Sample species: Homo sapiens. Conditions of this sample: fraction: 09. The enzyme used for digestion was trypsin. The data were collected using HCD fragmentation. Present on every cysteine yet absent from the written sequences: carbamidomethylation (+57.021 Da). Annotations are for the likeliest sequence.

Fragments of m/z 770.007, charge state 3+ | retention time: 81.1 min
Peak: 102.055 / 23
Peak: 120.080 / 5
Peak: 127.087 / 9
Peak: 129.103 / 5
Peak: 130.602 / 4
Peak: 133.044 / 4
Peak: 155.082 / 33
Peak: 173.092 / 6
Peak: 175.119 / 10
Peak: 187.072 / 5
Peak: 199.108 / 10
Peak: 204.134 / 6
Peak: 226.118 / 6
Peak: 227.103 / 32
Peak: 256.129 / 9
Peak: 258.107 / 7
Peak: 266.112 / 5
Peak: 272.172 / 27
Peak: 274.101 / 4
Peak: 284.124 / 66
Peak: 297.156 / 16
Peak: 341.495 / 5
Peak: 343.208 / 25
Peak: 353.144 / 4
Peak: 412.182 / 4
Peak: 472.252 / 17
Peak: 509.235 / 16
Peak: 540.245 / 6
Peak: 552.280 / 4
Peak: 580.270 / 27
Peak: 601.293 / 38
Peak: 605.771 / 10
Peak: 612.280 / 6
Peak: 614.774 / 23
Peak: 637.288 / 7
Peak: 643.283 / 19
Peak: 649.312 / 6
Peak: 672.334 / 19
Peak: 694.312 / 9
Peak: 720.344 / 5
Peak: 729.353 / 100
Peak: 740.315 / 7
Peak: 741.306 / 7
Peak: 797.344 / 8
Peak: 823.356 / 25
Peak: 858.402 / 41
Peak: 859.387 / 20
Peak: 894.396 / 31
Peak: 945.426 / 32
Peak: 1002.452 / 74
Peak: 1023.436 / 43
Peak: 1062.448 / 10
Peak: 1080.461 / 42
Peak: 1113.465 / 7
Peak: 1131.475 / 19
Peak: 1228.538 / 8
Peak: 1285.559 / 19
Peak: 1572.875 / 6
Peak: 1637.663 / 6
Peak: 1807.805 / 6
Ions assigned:
ion	m/z
y1 +R	175.119
y2 +P	272.172
y3 +A	343.208
y4 +E	472.252
y5 +E	601.293
y6 +A	672.334
y7 +G	729.353
y8 +E	858.402
y9 +S	945.426
y10 +G	1002.452
y12 +PE	1228.538
y12++	614.774
y13 +G	1285.559
y13++	643.283
b2 +PG	155.082
b3 +E	284.124
b6 +PGA	509.235
b7 +A	580.270
b8 +G	637.288
b9 +G	694.312
b10 +E	823.356
b11 +A	894.396
b12 +E	1023.436
b13 +G	1080.461
y11-H2O	1113.465
y12-H2O++	605.771
b3-H2O	266.112
b13-H2O	1062.448
a2	127.087
a3	256.129
a7	552.280
internal GE	187.072
internal EP-CO	199.108
internal PGA	226.118
internal EP	227.103
internal GEA	258.107
internal EGS	274.101
internal PGAA	297.156
Imm-E	102.055
Match: PGEPGAAGGEAEGPEGSEGAEEAPR
Estimated confidence: firm, 99%
Other candidates: none in contention
PTMs: none
Calculated monoisotopic mass: 2306.9887 Da
Matched intensity: 86%
Bond coverage: 20 of 24
Source protein: Chloride intracellular channel protein 6 (CLIC6, Q96NY7)
Measured neutral mass: 2306.999 Da
Residues whose order the peaks leave open: P1-G2, P4-A6, P14-E15